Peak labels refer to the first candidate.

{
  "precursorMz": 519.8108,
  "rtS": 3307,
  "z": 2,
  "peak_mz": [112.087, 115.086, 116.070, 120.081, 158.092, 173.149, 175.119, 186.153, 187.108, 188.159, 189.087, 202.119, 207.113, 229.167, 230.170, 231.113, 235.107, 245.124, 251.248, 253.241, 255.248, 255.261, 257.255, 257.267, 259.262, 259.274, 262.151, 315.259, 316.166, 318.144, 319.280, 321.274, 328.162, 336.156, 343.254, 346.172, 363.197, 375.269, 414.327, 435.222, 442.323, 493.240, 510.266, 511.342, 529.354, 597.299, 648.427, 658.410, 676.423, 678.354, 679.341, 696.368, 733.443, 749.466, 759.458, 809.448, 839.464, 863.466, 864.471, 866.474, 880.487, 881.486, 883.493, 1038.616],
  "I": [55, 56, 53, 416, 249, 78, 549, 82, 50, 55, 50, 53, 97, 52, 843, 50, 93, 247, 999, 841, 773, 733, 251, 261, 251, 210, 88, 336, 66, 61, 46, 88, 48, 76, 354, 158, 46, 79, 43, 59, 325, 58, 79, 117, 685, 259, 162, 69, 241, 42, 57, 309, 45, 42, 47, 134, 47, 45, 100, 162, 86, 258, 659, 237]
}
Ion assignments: 175.119 is y1 +R, 262.151 is y2 +S, 363.197 is y3 +T, 510.266 is y4 +F, 597.299 is y5 +S, 696.368 is y6 +V, 343.254 is b1 +(tmt)-I, 442.323 is b2 +V, 529.354 is b3 +S, 676.423 is b4 +F, 158.092 is y1-NH3, 245.124 is y2-NH3, 346.172 is y3-NH3, 493.240 is y4-NH3, 678.354 is y6-H2O, 679.341 is y6-NH3, 511.342 is b3-H2O, 658.410 is b4-H2O, 759.458 is b5-H2O, 315.259 is a1, 414.327 is a2, 648.427 is a4, 1038.616 is precursor, 318.144 is int. SFT-H2O, 336.156 is int. SFT, 435.222 is int. VSFT, 112.087 is imm. R-NH3, 120.081 is imm. F, 230.170 is tag ion
Match: (tmt)-IVSFTSR
ID confidence: high, 99%
Monoisotopic mass: 1037.6072 Da | Cleavages seen: 6 of 6 | Source protein: VWFD domain-containing protein (MGAL_10B042482, A0A8B6HNU7) | Location: 237-243 | Protein's organism: Mytilus galloprovincialis | Observed mass: 1037.607 Da

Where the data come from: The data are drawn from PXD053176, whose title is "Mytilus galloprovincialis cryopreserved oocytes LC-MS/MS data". The sample was prepared from Mytilus galloprovincialis. Conditions of this sample: material: oocytes; multiplexed conditions: seawater control, DMSO 1.5 M, ethylene glycol 1.5 M, each cryoprotectant with flash freezing or monitored slow freezing; fraction: 8. Digestion enzyme: trypsin. Source instrument: LTQ Orbitrap Elite.